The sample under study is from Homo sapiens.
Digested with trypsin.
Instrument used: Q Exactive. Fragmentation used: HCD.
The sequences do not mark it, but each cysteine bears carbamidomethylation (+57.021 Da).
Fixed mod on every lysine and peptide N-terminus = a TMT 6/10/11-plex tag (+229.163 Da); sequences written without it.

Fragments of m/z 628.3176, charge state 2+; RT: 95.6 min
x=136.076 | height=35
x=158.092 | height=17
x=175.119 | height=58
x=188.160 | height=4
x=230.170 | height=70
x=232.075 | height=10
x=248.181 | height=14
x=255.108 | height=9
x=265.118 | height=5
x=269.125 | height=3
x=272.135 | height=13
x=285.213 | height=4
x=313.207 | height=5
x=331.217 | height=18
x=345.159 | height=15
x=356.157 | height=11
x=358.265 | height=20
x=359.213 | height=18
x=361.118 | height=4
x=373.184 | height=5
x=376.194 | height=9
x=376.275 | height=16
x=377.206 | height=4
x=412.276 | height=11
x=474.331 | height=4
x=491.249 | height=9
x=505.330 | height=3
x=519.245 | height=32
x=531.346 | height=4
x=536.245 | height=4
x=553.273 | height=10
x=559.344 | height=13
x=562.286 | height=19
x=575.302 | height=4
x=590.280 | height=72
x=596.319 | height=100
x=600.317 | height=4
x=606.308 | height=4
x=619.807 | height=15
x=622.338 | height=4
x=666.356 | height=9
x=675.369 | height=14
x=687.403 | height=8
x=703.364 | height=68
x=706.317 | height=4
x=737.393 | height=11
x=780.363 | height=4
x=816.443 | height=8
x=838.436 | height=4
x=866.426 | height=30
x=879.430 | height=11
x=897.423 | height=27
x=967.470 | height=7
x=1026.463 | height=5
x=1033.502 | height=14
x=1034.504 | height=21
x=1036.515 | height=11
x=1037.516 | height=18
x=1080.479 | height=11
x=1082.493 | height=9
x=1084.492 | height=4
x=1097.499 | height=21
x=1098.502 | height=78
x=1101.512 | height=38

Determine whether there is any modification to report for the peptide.
No, none.

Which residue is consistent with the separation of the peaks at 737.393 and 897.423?
A gap of 160.030 fits cysteine (C) with carbamidomethylation, residue mass 160.031.

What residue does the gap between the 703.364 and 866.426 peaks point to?
Taking the difference yields 163.062, in agreement with tyrosine (Y), residue mass 163.063.

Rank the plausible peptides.
- ECAIYTNR [confident]

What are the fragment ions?
136.076: imm. Y, 158.092: y1-NH3, 175.119: y1, 230.170: tag ion, 232.075: CA internal, 265.118: YT internal, 272.135: y2-NH3, 331.217: a1, 345.159: CAI internal, 359.213: b1, 373.184: y3-NH3, 491.249: a2, 519.245: b2, 536.245: y4-NH3, 553.273: y4, 562.286: a3, 590.280: b3, 619.807: precursor-NH3^2+, 666.356: y5, 675.369: a4, 703.364: b4, 737.393: y6, 838.436: a5, 866.426: b5, 897.423: y7, 967.470: b6

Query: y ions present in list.
y1, y4, y5, y6 and y7.

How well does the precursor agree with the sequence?
The theoretical value, m/z 628.3188, yields a relative error of -1.8 ppm.

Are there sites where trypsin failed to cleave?
None.